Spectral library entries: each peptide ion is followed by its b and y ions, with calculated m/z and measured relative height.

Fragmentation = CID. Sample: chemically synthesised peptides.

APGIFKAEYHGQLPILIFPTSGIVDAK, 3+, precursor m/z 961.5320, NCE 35
- 333.177 , 2 y3
- 339.203 , 3 b4
- 432.245 , 1 y4
- 486.271 , 2 b5
- 489.258 , 1 b9++
- 517.779 , 1 y10++
- 557.788 , 2 b10++
- 586.298 , 2 b11++
- 602.351 , 2 y6
- 614.366 , 2 b6
- 650.328 , 11 b12++
- 685.403 , 5 b7
- 689.383 , 3 y7
- 706.870 , 65 b13++
- 735.932 , 8 y14++
- 755.396 , 7 b14++
- 790.430 , 4 y8
- 792.474 , 4 y15++
- 811.938 , 37 b15++
- 814.446 , 7 b8
- 856.503 , 2 y16++
- 868.480 , 55 b16++
- 887.483 , 67 y9
- 925.022 , 100 b17++
- 953.543 , 2 y18++
- 977.509 , 2 b9
- 998.556 , 72 b18++
- 1034.552 , 58 y10
- 1035.075 , 48 y19++
- 1047.083 , 3 b19++
- 1097.607 , 1 b20++
- 1099.596 , 3 y20++
- 1114.568 , 5 b10
- 1135.115 , 5 y21++
- 1141.123 , 1 b21++
- 1147.636 , 30 y11
- 1171.589 , 2 b11
- 1199.162 , 2 y22++
- 1226.175 , 5 b23++
- 1260.720 , 16 y12
- 1272.697 , 8 y23++
- 1275.710 , 9 b24++
- 1299.648 , 3 b12
- 1329.239 , 2 y24++
- 1333.223 , 11 b25++
- 1357.749 , 2 y25++
- 1368.742 , 5 b26++
- 1373.804 , 3 y13
- 1412.732 , 17 b13
- 1470.857 , 40 y14
- 1583.941 , 3 y15

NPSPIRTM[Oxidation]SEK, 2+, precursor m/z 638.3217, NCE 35
- 212.103 , 15 b2
- 276.155 , 10 y2
- 489.258 , 15 y8++
- 500.748 , 30 b9++
- 510.223 , 5 y4
- 532.774 , 100 y9++
- 565.269 , 35 b10++
- 581.300 , 50 y10++
- 611.271 , 20 y5
- 767.372 , 5 y6
- 913.456 , 15 b8
- 977.508 , 55 y8
- 1000.488 , 20 b9
- 1064.541 , 10 y9
- 1129.531 , 25 b10

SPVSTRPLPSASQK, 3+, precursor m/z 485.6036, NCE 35
- 185.092 , 7 b2
- 284.160 , 7 b3
- 309.166 , 6 y6++
- 314.674 , 4 b6++
- 371.193 , 2 b4
- 419.743 , 8 b8++
- 468.269 , 3 b9++
- 492.285 , 2 y9++
- 520.273 , 2 y5
- 542.809 , 13 y10++
- 586.325 , 61 y11++
- 617.325 , 12 y6
- 628.341 , 2 b6
- 635.859 , 100 y12++
- 654.849 , 3 b13++
- 684.386 , 4 y13++
- 827.462 , 3 y8
- 838.478 , 3 b8

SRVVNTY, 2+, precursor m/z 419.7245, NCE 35
- 182.081 , 60 y1
- 221.642 , 4 b4++
- 283.129 , 35 y2
- 329.188 , 16 b6++
- 343.209 , 11 b3
- 397.172 , 49 y3
- 442.277 , 13 b4
- 496.240 , 4 y4
- 556.320 , 42 b5
- 657.368 , 100 b6